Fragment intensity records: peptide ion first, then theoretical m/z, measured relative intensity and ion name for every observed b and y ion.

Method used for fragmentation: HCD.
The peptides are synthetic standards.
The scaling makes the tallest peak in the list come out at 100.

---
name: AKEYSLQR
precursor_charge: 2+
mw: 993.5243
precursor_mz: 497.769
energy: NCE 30
mass: [175.119, 200.139, 303.178, 329.182, 333.682, 416.262, 462.251, 503.294, 666.357, 795.400]
relInt: [34, 26, 20, 13, 4, 3, 25, 18, 59, 100]
label: ["y1", "b2", "y2", "b3", "y5^2", "y3", "y7^2", "y4", "y5", "y6"]

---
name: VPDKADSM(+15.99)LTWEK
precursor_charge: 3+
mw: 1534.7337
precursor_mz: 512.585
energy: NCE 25
mass: [147.113, 197.128, 276.155, 312.155, 430.695, 462.235, 487.237, 563.282, 612.800, 670.314, 676.366, 695.321, 713.346, 718.840, 823.402, 910.434, 1025.461, 1096.498]
relInt: [10, 3, 2, 1, 2, 4, 2, 7, 7, 19, 7, 2, 2, 100, 2, 3, 2, 2]
label: ["y1", "b2", "y2", "b3", "b8^2", "y3", "b9^2", "y4", "y10^2", "y11^2", "y5", "b12^2", "b7", "y12^2", "y6", "y7", "y8", "y9"]

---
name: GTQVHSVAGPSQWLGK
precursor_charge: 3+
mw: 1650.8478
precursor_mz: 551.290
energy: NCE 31
mass: [147.113, 159.076, 159.113, 204.134, 287.135, 317.218, 408.224, 436.735, 503.298, 523.262, 610.294, 631.356, 633.833, 683.367, 709.363, 718.388, 747.397, 780.400, 815.441, 837.421, 872.462, 943.500, 1129.600, 1149.565]
relInt: [28, 25, 19, 58, 5, 27, 100, 23, 35, 31, 29, 26, 18, 7, 28, 74, 14, 31, 46, 46, 51, 36, 8, 7]
label: ["y1", "b2", "y3^2", "y2", "b3", "y3", "y7^2", "y8^2", "y4", "b5", "b6", "y5", "y12^2", "y13^2", "b7", "y6", "y14^2", "b8", "y7", "b9", "y8", "y9", "y11", "b12"]

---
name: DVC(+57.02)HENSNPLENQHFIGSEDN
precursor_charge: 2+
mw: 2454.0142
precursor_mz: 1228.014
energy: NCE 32
mass: [248.088, 375.133, 512.192, 521.184, 634.268, 641.235, 755.278, 781.336, 837.850, 842.310, 911.384, 918.395, 956.353, 967.926, 1053.405, 1160.497, 1161.988, 1166.490, 1295.532, 1499.676]
relInt: [15, 20, 59, 17, 49, 96, 46, 25, 74, 35, 65, 48, 100, 38, 13, 26, 17, 27, 24, 18]
label: ["y2", "b3", "b4", "y5", "y6", "b5", "b6", "y7", "b14^2", "b7", "b15^2", "y8", "b8", "b16^2", "b9", "y10", "b20^2", "b10", "b11", "y13"]

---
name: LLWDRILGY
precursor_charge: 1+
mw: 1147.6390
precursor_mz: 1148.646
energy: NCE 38
mass: [182.081, 227.175, 239.103, 352.187, 413.255, 528.282, 621.372, 684.383, 736.399, 797.467, 910.551, 922.478, 967.572, 1035.562]
relInt: [4, 30, 5, 4, 13, 15, 100, 65, 11, 8, 8, 10, 8, 6]
label: ["y1", "b2", "y2", "y3", "b3", "b4", "y5", "b5", "y6", "b6", "b7", "y7", "b8", "y8"]

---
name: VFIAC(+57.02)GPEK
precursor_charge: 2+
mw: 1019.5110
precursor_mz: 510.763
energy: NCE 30
mass: [147.113, 247.144, 360.228, 373.208, 387.694, 430.230, 461.229, 590.260, 661.297, 774.381, 921.450]
relInt: [17, 47, 6, 4, 6, 11, 8, 20, 57, 100, 20]
label: ["y1", "b2", "b3", "y3", "y7^2", "y4", "y8^2", "y5", "y6", "y7", "y8"]

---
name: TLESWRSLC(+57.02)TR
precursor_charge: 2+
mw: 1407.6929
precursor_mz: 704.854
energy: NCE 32
mass: [175.119, 215.139, 344.182, 396.711, 431.214, 436.197, 489.751, 533.267, 549.281, 597.788, 636.313, 654.330, 773.394, 973.510, 1133.541, 1234.589]
relInt: [67, 68, 10, 5, 8, 14, 8, 100, 13, 9, 53, 5, 14, 11, 17, 14]
label: ["y1", "b2", "b3", "y6^2", "b4", "y3", "y7^2", "y8^2", "y4", "y9^2", "y5", "y10^2", "b6", "b8", "b9", "b10"]

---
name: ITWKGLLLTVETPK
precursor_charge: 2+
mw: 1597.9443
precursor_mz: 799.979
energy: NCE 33
mass: [147.113, 215.139, 244.166, 345.213, 474.256, 599.874, 674.372, 692.914, 699.419, 743.437, 787.456, 812.503, 900.540, 1013.624, 1026.635, 1070.646, 1198.741]
relInt: [30, 17, 100, 28, 13, 12, 15, 13, 10, 11, 23, 11, 16, 15, 10, 84, 27]
label: ["y1", "b2", "y2", "y3", "y4", "y11^2", "y6", "y12^2", "b6", "y13^2", "y7", "b7", "y8", "y9", "b9", "y10", "y11"]

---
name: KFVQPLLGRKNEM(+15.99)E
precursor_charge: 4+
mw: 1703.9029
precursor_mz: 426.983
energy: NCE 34
mass: [148.060, 252.152, 276.171, 295.096, 300.679, 375.239, 401.545, 424.138, 440.203, 496.745, 503.298, 553.287, 600.350, 601.814, 879.399, 992.483, 1105.567]
relInt: [58, 9, 17, 9, 2, 61, 10, 1, 16, 100, 33, 31, 6, 50, 8, 7, 2]
label: ["y1", "b4^2", "b2", "y2", "b5^2", "b3", "y10^3", "y3", "y7^2", "y8^2", "b4", "y9^2", "b5", "y10^2", "y7", "y8", "y9"]

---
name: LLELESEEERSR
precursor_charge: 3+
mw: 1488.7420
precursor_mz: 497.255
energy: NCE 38
mass: [175.119, 227.175, 262.151, 274.151, 338.672, 356.218, 403.194, 418.252, 446.710, 511.231, 547.295, 567.773, 632.294, 676.337, 688.836, 805.380, 1021.454]
relInt: [23, 17, 6, 8, 8, 4, 3, 6, 29, 19, 4, 52, 100, 3, 37, 2, 2]
label: ["y1", "b2", "y2", "y4^2", "y5^2", "b3", "y6^2", "y3", "y7^2", "y8^2", "y4", "y9^2", "y10^2", "y5", "y11^2", "y6", "y8"]

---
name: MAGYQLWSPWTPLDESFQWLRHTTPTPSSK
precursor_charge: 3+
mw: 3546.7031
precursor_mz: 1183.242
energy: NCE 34
mass: [147.113, 203.085, 234.145, 260.106, 418.230, 423.170, 519.277, 551.228, 616.330, 664.312, 717.378, 818.425, 850.392, 937.424, 951.479, 955.484, 1111.585, 1114.061, 1164.585, 1224.670, 1257.624, 1297.120, 1306.151, 1349.667, 1410.749, 1442.706]
relInt: [5, 24, 9, 56, 100, 23, 12, 32, 73, 25, 24, 17, 15, 19, 16, 20, 25, 67, 23, 12, 12, 14, 53, 36, 22, 15]
label: ["y1", "b2", "y2", "b3", "y4", "b4", "y5", "b5", "y6", "b6", "y7", "y8", "b7", "b8", "y16^2", "y9", "y10", "y19^2", "y20^2", "y11", "y21^2", "b21^2", "y22^2", "y23^2", "y12", "y24^2"]